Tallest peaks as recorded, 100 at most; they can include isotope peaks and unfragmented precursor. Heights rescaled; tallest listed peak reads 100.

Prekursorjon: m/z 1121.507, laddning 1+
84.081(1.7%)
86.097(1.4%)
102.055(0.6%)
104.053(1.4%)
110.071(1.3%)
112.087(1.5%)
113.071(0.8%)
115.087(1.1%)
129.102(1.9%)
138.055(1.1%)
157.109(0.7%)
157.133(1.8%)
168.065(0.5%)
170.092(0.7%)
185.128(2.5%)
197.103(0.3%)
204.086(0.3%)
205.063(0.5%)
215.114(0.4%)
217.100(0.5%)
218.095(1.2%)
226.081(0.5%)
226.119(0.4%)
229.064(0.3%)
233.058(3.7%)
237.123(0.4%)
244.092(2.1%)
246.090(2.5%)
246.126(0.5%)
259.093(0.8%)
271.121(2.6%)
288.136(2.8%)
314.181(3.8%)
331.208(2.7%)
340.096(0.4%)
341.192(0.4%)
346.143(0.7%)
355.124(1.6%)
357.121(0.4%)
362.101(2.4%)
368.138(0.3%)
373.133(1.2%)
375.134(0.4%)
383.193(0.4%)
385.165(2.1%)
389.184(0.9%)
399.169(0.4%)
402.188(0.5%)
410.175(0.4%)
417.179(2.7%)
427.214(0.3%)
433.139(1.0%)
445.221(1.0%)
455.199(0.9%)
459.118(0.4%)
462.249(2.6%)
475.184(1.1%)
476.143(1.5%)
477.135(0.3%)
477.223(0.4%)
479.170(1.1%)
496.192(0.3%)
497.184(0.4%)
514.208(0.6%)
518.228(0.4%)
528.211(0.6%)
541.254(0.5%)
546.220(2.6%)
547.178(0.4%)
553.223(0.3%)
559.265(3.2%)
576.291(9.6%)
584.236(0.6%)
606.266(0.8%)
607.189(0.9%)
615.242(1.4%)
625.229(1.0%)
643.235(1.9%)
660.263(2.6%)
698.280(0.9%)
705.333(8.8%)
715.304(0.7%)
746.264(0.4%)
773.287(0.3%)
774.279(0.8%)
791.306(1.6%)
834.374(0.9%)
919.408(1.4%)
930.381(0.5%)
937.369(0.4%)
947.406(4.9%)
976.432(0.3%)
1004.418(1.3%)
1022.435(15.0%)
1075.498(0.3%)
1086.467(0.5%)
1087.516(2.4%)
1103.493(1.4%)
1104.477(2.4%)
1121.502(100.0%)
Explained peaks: y(3) +RGV (331.208), y(4) +M (462.249), y(5) +N (576.291), y(6) +E (705.333), y(7) +E (834.374), b(2) +AL (185.128), b(3) +C (288.136), b(4) +E (417.179), b(5) +E (546.220), b(6) +N (660.263), b(7) +M (791.306), b(8) +R (947.406), b(9) +G (1004.418), y(5)-NH3 (559.265), b(5)-H2O (528.211), b(6)-NH3 (643.235), b(7)-H2O (773.287), b(7)-NH3 (774.279), b(8)-NH3 (930.381), a(2) (157.133), a(4) (389.184), a(5) (518.228), a(8) (919.408), a(9) (976.432), precursor-H2O (1103.493), precursor-NH3 (1104.477), precursor (1121.502), internal CE-CO (205.063), internal LC (217.100), internal NM-CO (218.095), internal EN-H2O (226.081), internal CE (233.058), internal EN (244.092), internal NM (246.090), internal EE (259.093), internal LCE (346.143), internal EEN-H2O (355.124), internal ENM-H2O (357.121), internal CEE (362.101), internal EEN (373.133), internal ENM (375.134), internal NMR (402.188), internal LCEE (475.184), internal CEEN (476.143), L/I immonium (86.097), E immonium (102.055), M immonium (104.053), R-NH3 immonium (112.087)
Candidates:
  ALCEENMRGV | 0.99
Molecular formula: C44H76N14O16S2
Intensity explained: 77%
Backbone bonds with an ion: 8 of 9
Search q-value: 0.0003
Source protein: Elongation factor 2 (EEF2, P13639)
Position in protein: 691-700
Protein's organism: Homo sapiens
Observed mass: 1120.500 Da
Residues the ladder does not order: A1-L2

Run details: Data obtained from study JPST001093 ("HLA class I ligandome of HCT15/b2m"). Sample source (organism): Homo sapiens. Immunopeptidomics study profiling the HLA class I ligandome (peptides presented by HLA class I) of the colorectal cancer cell line HCT15 carrying beta-2-microglobulin (HCT15/b2m). HLA class I complexes were immunoprecipitated with the W6/32 antibody and the eluted peptides analysed by LC-MS/MS; a single run is deposited. Digestion enzyme: none used. Acquired on Q Exactive.